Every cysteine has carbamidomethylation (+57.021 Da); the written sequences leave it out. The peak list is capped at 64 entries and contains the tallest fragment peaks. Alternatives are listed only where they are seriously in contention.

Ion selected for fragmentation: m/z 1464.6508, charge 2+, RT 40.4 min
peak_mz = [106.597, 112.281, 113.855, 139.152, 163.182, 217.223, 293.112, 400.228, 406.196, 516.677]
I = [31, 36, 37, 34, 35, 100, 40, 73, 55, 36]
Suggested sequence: IYEYICNLEECNQFFYDNLPQR
Chance of being right: 0.60
Peaks accounted for:
400.228 → y3 +PQR
406.196 → b3 +IYE

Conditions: organism=Anncaliia algerae. Experimental condition: material: purified polar tubes from germinated spores; extract: sequential extract: 2.5% SDS, then 2.5% SDS with 100 mM DTT. enzyme=trypsin. MS instrument: Q Exactive HF | fragmentation: HCD.